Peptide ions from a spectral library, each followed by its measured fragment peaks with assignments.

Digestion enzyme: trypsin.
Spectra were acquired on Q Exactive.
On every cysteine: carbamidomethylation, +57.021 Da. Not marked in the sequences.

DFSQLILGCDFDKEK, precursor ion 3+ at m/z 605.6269
> 101.070 ; intensité 7 <Imm-Q>
> 105.066 ; intensité 13
> 110.072 ; intensité 23
> 112.042 ; intensité 4
> 120.081 ; intensité 73 <Imm-F>
> 126.524 ; intensité 2
> 129.102 ; intensité 19 <y1-H2O+>
> 130.065 ; intensité 7
> 130.086 ; intensité 6 <y1-NH3+>
> 133.043 ; intensité 3 <Imm-C(cam)>
> 134.620 ; intensité 2
> 141.066 ; intensité 3
> 143.118 ; intensité 2
> 147.113 ; intensité 7 <y1+>
> 157.134 ; intensité 12
> 172.076 ; intensité 5
> 175.087 ; intensité 17
> 177.829 ; intensité 2
> 181.061 ; intensité 3
> 190.086 ; intensité 7
> 197.127 ; intensité 2
> 198.087 ; intensité 2 <SQ-H2O internal>
> 199.070 ; intensité 2
> 199.181 ; intensité 26 <LI-CO internal>
> 200.139 ; intensité 3
> 201.123 ; intensité 4
> 213.157 ; intensité 2
> 216.098 ; intensité 48 <SQ internal>
> 217.097 ; intensité 4
> 218.080 ; intensité 3
> 221.308 ; intensité 2
> 227.175 ; intensité 11 <LI internal>
> 228.135 ; intensité 2
> 229.120 ; intensité 2
> 231.112 ; intensité 2
> 235.108 ; intensité 100 <a2+>
> 235.142 ; intensité 2
> 240.134 ; intensité 2
> 258.146 ; intensité 5 <y2-H2O+>
> 263.102 ; intensité 17 <b2+>
> 311.174 ; intensité 2
> 312.157 ; intensité 3
> 329.182 ; intensité 24 <SQL internal>
> 333.087 ; intensité 5 <GCD internal>
> 404.250 ; intensité 5 <y3+>
> 406.212 ; intensité 25
> 407.196 ; intensité 2
> 427.302 ; intensité 4
> 442.267 ; intensité 3 <SQLI internal>
> 448.173 ; intensité 3
> 519.272 ; intensité 3 <y4+>
> 666.341 ; intensité 4 <y5+>
> 779.779 ; intensité 2
> 781.366 ; intensité 4 <y6+>
> 998.426 ; intensité 27 <y8+>
> 1111.498 ; intensité 26 <y9+>
> 1224.593 ; intensité 4 <y10+>
> 1352.508 ; intensité 4
> 1830.695 ; intensité 4
P(correct): 99%

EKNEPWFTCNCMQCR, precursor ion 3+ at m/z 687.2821
> 101.070 ; intensité 5 <Imm-Q>
> 103.055 ; intensité 5
> 115.087 ; intensité 7
> 116.017 ; intensité 6
> 119.082 ; intensité 12
> 120.081 ; intensité 100 <Imm-F>
> 125.072 ; intensité 12
> 129.066 ; intensité 5
> 129.103 ; intensité 37
> 133.043 ; intensité 25 <Imm-C(cam)>
> 158.093 ; intensité 7 <y1-NH3+>
> 159.092 ; intensité 37 <Imm-W>
> 175.119 ; intensité 23 <y1+>
> 203.104 ; intensité 11
> 207.112 ; intensité 8
> 216.098 ; intensité 5 <NE-CO internal>
> 226.082 ; intensité 5 <NE-H2O internal>
> 240.134 ; intensité 20 <b2-H2O+>
> 244.093 ; intensité 6 <NE internal>
> 249.123 ; intensité 5 <FT internal>
> 256.145 ; intensité 23 <PW-CO internal>
> 258.054 ; intensité 4
> 258.145 ; intensité 5 <b2+>
> 259.124 ; intensité 18
> 262.086 ; intensité 8 <TC internal>
> 263.150 ; intensité 5
> 275.081 ; intensité 11 <CN internal>
> 284.140 ; intensité 34 <PW internal>
> 318.124 ; intensité 10 <y2-NH3+>
> 335.151 ; intensité 23 <y2+>
> 337.151 ; intensité 6
> 341.146 ; intensité 5 <NEP internal>
> 354.178 ; intensité 5 <b3-H2O+>
> 372.189 ; intensité 10 <b3+>
> 373.167 ; intensité 5
> 400.181 ; intensité 6
> 415.209 ; intensité 5
> 428.170 ; intensité 4
> 429.163 ; intensité 4
> 431.210 ; intensité 8 <PWF internal>
> 435.114 ; intensité 6 <CNC internal>
> 443.240 ; intensité 7
> 446.183 ; intensité 13 <y3-NH3+>
> 463.209 ; intensité 35 <y3+>
> 465.210 ; intensité 5
> 466.200 ; intensité 6
> 483.222 ; intensité 13 <b4-H2O+>
> 484.214 ; intensité 4
> 501.234 ; intensité 9 <b4+>
> 514.245 ; intensité 5
> 594.251 ; intensité 44 <y4+>
> 738.361 ; intensité 8
> 754.281 ; intensité 43 <y5+>
> 756.269 ; intensité 6
> 766.358 ; intensité 7 <b6-H2O+>
> 784.364 ; intensité 8 <b6+>
> 851.290 ; intensité 13 <y6-NH3+>
> 868.319 ; intensité 63 <y6+>
> 1011.332 ; intensité 8 <y7-NH3+>
> 1028.353 ; intensité 43 <y7+>
> 1030.350 ; intensité 12
> 1112.387 ; intensité 7
> 1129.402 ; intensité 41 <y8+>
> 1276.467 ; intensité 15 <y9+>
P(correct): 99%